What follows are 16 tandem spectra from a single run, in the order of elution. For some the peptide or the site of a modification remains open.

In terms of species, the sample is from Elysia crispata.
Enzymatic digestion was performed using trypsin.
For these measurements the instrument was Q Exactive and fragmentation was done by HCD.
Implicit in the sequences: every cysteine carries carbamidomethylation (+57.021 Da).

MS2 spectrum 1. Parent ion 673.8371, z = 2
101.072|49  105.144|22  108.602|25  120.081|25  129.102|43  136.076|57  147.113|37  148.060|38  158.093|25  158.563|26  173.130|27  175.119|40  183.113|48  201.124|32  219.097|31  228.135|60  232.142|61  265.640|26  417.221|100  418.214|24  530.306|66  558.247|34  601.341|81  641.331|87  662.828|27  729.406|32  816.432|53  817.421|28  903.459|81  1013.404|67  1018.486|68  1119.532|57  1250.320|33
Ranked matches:
* GAVTDSSQALANGR, 99%
Explained peaks: 101.07 is a2 | 158.09 is y1-NH3 | 173.13 is int(VT-CO) | 175.12 is y1 | 183.11 is int(VT-H2O) | 201.12 is int(VT) | 228.14 is b3 | 232.14 is y2 | 417.22 is y4 | 530.31 is y5 | 601.34 is y6 | 729.41 is y7 | 816.43 is y8 | 903.46 is y9 | 1018.49 is y10 | 1119.53 is y11

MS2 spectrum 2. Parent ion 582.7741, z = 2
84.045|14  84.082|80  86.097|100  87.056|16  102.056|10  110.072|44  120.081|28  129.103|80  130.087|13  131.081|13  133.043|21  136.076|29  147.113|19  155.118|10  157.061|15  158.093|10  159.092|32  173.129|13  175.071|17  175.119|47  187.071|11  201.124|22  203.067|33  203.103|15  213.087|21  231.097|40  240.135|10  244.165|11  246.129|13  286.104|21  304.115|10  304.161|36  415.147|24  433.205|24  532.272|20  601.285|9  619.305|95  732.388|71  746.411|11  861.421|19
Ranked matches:
* SDTELSVEER, 99%
Explained peaks: 84.05 is imm E-H2O | 86.10 is imm L/I | 102.06 is imm E | 158.09 is y1-NH3 | 173.13 is int(LS-CO) | 175.07 is a2 | 175.12 is y1 | 201.12 is int(LS) | 203.07 is b2 | 203.10 is int(TE-CO) | 213.09 is int(TE-H2O) | 231.10 is int(TE) | 286.10 is b3-H2O | 304.12 is b3 | 304.16 is y2 | 415.15 is b4-H2O | 433.21 is y3 | 532.27 is y4 | 619.31 is y5 | 732.39 is y6 | 861.42 is y7

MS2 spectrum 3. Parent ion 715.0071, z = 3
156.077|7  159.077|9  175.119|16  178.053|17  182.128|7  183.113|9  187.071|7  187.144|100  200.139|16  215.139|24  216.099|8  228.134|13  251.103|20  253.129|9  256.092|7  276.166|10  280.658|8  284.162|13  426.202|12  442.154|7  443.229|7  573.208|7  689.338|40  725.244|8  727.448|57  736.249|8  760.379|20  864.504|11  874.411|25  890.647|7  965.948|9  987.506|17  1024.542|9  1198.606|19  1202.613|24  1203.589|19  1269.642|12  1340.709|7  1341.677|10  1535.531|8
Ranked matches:
* TLSADGEEAASSCHPQLITR, 90%
Explained peaks: 159.08 is int(SA) | 175.12 is y1 | 187.07 is int(AD) | 187.14 is a2 | 215.14 is b2 | 276.17 is y2 | 284.16 is b3-H2O | 727.45 is y6 | 864.50 is y7 | 1024.54 is y8 | 1198.61 is y10 | 1269.64 is y11

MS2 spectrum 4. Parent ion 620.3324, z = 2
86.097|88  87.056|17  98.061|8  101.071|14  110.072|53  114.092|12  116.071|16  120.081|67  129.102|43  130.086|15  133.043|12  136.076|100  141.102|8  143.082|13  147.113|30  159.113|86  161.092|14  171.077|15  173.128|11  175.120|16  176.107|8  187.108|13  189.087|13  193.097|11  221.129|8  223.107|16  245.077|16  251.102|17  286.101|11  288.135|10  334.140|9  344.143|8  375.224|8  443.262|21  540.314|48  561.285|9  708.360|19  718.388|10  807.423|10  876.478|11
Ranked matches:
* YSLGTATSQLAK, 90%
Explained peaks: 86.10 is imm L/I | 101.07 is imm Q | 129.10 is y1-H2O | 130.09 is y1-NH3 | 136.08 is imm Y | 147.11 is y1 | 223.11 is a2 | 251.10 is b2 | 876.48 is y9

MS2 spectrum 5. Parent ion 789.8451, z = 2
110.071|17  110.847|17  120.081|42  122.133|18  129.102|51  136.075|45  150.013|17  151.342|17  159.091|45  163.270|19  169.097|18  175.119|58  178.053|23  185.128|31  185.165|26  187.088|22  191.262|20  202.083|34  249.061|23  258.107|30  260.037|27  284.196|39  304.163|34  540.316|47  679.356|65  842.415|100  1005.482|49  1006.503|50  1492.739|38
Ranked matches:
* NSDEQYYGATGAFR, 90%
Explained peaks: 120.08 is imm F | 136.08 is imm Y | 175.12 is y1 | 202.08 is b2 | 679.36 is y7 | 842.42 is y8 | 1005.48 is y9

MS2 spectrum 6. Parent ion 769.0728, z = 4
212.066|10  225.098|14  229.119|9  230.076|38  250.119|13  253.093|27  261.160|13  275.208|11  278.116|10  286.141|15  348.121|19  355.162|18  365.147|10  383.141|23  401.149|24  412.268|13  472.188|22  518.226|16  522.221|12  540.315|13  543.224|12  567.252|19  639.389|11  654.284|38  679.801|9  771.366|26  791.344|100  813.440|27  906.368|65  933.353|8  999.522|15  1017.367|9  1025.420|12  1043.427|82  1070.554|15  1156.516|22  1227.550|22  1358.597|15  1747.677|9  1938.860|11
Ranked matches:
* GLDNYDSNSHTSNYFMAIHDHSNYDR, 90%
Explained peaks: 225.10 is int(SH) | 229.12 is int(LD) | 230.08 is int(DN) | 250.12 is int(NY-CO) | 253.09 is int(HD) | 278.12 is int(NY) | 286.14 is b3 | 365.15 is int(SNY) | 522.22 is y8++ | 543.22 is b10-H2O++ | 567.25 is y4 | 654.28 is y5 | 679.80 is y11++ | 791.34 is y6 | 906.37 is y7 | 1025.42 is y8-H2O | 1043.43 is y8 | 1156.52 is y9 | 1227.55 is y10 | 1358.60 is y11

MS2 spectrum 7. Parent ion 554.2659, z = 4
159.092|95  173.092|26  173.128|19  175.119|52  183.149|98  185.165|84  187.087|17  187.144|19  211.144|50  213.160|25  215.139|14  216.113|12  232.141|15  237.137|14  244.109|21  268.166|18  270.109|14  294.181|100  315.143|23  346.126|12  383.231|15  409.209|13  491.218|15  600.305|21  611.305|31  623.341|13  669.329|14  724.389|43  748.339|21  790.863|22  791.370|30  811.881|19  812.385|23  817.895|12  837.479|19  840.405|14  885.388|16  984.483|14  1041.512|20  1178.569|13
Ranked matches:
* QDFTLEQLREYDGKGSDGR, 60%
* another sequence or form, 40%
Explained peaks: 175.12 is y1 | 232.14 is y2 | 491.22 is y5 | 791.37 is y8

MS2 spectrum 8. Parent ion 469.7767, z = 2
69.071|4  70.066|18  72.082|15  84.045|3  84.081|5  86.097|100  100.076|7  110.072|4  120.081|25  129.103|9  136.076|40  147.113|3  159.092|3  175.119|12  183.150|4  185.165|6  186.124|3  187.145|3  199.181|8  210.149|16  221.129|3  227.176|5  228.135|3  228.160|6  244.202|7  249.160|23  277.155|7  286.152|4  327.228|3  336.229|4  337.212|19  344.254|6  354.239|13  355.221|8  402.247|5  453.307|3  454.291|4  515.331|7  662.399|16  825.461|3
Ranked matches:
* IYFLVQR, 99%
Explained peaks: 72.08 is imm V | 84.05 is imm Q-NH3 | 86.10 is imm L/I | 120.08 is imm F | 136.08 is imm Y | 175.12 is y1 | 228.14 is int(VQ) | 249.16 is a2 | 277.16 is b2 | 286.15 is y2-NH3 | 402.25 is y3 | 515.33 is y4 | 662.40 is y5 | 825.46 is y6

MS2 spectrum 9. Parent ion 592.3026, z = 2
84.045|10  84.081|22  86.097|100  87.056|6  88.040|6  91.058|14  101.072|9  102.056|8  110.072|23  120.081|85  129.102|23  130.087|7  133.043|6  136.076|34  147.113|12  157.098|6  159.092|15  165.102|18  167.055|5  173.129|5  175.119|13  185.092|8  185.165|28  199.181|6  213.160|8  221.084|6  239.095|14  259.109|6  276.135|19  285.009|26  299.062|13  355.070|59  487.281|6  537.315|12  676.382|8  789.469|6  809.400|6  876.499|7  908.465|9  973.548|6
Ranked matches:
* FQVFDDALTK, 90%
Explained peaks: 84.05 is imm Q-NH3 | 84.08 is imm K-NH3 | 86.10 is imm L/I | 88.04 is imm D | 101.07 is imm Q | 120.08 is imm F | 129.10 is y1-H2O | 130.09 is y1-NH3 | 147.11 is y1 | 259.11 is b2-NH3 | 276.14 is b2 | 809.40 is y7 | 908.47 is y8

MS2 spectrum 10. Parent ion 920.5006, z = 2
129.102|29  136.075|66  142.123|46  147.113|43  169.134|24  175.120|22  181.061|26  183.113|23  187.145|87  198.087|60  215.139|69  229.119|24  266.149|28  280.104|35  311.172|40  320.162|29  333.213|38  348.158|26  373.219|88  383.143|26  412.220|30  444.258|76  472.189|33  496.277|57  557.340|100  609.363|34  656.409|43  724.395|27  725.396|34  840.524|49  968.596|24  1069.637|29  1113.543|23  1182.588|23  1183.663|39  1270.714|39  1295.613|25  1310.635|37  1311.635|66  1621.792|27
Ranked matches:
* LDLNNSNTQALVLAPTR, 99%
Explained peaks: 175.12 is y1 | 229.12 is b2 | 373.22 is y3 | 444.26 is y4 | 557.34 is y5 | 656.41 is y6 | 840.52 is y8 | 968.60 is y9 | 1069.64 is y10 | 1270.71 is y12

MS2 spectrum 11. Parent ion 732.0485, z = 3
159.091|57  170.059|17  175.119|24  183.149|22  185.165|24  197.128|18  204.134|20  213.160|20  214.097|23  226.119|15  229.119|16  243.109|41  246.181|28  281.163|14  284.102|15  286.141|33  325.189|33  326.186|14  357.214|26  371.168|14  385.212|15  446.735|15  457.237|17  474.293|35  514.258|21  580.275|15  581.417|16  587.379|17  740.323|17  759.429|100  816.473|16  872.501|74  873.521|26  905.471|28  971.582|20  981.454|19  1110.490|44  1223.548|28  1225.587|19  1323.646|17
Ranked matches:
* GGQQSSVHAEELVLGDIVEVK, 99%
Explained peaks: 185.17 is int(LV-CO) | 213.16 is int(LV) | 229.12 is int(DI) | 243.11 is b3 | 246.18 is y2 | 286.14 is int(LGD) | 357.21 is y3-H2O | 371.17 is b4 | 385.21 is int(VLGD) | 474.29 is y4 | 587.38 is y5 | 759.43 is y7 | 872.50 is y8 | 971.58 is y9 | 981.45 is b10 | 1110.49 is b11 | 1223.55 is b12

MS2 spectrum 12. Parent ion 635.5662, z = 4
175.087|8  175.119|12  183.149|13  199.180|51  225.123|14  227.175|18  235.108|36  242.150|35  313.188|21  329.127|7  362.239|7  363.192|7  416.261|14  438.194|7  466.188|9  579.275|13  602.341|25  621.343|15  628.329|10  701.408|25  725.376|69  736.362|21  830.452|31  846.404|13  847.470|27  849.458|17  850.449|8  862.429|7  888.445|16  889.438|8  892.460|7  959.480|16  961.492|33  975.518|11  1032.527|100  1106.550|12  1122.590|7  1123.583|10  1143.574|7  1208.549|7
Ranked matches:
* LIASCDDFGKVNLFAYPACHLK, 90%
Explained peaks: 199.18 is a2 | 227.18 is b2 | 329.13 is int(PAC) | 363.19 is y6++ | 466.19 is int(PACH) | 579.28 is int(PACHL) | 628.33 is y5 | 725.38 is y6 | 888.45 is y7 | 959.48 is y8 | 1106.55 is y9

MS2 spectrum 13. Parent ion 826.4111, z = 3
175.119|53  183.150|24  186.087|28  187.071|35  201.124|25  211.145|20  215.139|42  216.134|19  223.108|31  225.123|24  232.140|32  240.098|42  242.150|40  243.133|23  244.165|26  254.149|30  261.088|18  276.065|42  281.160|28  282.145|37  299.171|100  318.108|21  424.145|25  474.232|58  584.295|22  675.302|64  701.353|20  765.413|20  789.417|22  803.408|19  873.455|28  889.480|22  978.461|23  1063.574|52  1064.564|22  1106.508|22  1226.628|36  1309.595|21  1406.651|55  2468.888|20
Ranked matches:
* QGLLPLTFSNPSDYDKVQPSDR, 90%
Explained peaks: 175.12 is y1 | 186.09 is b2 | 281.16 is b3-H2O | 282.15 is b3-NH3 | 299.17 is b3 | 474.23 is y4 | 701.35 is y6 | 1309.60 is y11 | 1406.65 is y12

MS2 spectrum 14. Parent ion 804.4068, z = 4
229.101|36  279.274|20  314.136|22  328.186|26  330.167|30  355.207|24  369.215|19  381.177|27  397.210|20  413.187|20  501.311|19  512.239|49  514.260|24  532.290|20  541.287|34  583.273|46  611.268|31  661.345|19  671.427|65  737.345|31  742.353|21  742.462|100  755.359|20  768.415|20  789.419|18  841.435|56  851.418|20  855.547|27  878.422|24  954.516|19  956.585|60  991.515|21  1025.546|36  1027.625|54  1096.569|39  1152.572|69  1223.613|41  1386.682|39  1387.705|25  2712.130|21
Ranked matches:
* VLDPESTVIAIFPSPMMYAGPTEVQWHAK, 90%
Explained peaks: 314.14 is int(PES) | 328.19 is b3 | 330.17 is int(TEV) | 355.21 is y3 | 413.19 is int(PSPM) | 541.29 is y4 | 742.35 is b7 | 768.42 is y6 | 841.44 is b8 | 954.52 is b9 | 1025.55 is b10 | 1152.57 is y10 | 1223.61 is y11 | 1386.68 is y12

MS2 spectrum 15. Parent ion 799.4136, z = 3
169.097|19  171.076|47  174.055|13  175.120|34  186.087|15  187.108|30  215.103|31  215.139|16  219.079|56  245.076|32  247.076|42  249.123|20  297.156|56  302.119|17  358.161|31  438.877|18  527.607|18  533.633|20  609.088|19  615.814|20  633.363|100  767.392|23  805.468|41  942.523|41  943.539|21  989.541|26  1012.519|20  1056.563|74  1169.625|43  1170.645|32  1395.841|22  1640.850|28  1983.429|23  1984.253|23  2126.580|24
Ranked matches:
* DMTPAQIDEILINHAEIVFAR, 90%
Explained peaks: 175.12 is y1 | 219.08 is a2 | 247.08 is b2 | 297.16 is int(PAQ) | 358.16 is int(IDE) | 633.36 is y11-NH3++ | 805.47 is y7 | 942.52 is y8 | 1056.56 is y9

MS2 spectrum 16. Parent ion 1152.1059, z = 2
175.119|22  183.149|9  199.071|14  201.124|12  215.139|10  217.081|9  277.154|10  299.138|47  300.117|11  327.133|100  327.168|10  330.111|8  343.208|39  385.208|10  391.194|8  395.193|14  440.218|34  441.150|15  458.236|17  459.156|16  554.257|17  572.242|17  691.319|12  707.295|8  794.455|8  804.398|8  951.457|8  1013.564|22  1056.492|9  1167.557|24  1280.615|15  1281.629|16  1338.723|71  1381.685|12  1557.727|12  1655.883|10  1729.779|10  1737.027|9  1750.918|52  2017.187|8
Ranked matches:
* YYILPDSLPLDTLLIDDAPR, 90%
Explained peaks: 175.12 is y1 | 199.07 is int(DT-H2O) | 201.12 is int(SL) | 215.14 is int(TL) | 217.08 is int(DT) | 277.15 is int(YI) | 299.14 is a2 | 300.12 is int(PDS) | 327.13 is b2 | 343.21 is y3 | 440.22 is b3 | 458.24 is y4 | 1013.56 is y9 | 1338.72 is y12 | 1750.92 is y16